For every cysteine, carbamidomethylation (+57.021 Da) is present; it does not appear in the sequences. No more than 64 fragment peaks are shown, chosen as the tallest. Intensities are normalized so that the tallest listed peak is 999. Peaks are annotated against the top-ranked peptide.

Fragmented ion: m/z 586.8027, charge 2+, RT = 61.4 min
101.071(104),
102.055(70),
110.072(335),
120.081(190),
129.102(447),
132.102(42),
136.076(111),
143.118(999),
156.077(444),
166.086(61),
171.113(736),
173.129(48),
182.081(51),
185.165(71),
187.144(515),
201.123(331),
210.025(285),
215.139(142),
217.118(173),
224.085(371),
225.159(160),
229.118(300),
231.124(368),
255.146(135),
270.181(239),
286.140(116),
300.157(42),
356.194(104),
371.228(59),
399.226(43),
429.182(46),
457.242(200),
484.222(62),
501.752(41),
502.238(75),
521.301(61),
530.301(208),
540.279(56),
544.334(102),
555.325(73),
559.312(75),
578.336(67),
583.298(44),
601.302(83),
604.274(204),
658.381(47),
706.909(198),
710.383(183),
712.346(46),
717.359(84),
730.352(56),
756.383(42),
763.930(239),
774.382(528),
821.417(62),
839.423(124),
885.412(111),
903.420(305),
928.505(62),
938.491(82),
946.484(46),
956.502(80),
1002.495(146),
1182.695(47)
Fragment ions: y1 at 156.077, y2 at 255.146, y3 at 356.194, y4 at 457.242, y5 at 604.274, y6 at 717.359, y7 at 774.382, y8 at 903.420, y9 at 1002.495, y9++ at 501.752, b2 at 171.113, b3 at 270.181, b4 at 399.226, y5-CH4SO at 540.279, y7-CH4SO at 710.383, y8-CH4SO at 839.423, y8-H2O at 885.412, y9-CH4SO at 938.491, a2 at 143.118, a4 at 371.228, internal-TV-CO at 173.129, internal-TV at 201.123, internal-VE at 229.118, internal-VEG at 286.140, internal-EGL at 300.157, imm(E) at 102.055, imm(H) at 110.072
Peptide call: GIVEGLM(ox)TTVH [very strong]
Modifications: oxidation on M7
Intensity explained: 55%
Cleavages seen: 9 of 10
Neutral mass: 1171.591 Da
Stretches of unproven order: G1-I2

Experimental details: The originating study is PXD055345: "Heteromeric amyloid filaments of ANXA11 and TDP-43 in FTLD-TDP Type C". Organism: Homo sapiens. Experimental condition: material: prefrontal cortex, sarkosyl-insoluble filament extract; clinical group: FTLD-TDP type C; extract: sarkosyl-insoluble, chymotrypsin digest; fraction: 3. Enzyme used for proteolysis: chymotrypsin. Fragmentation: HCD; instrument: Q Exactive Plus.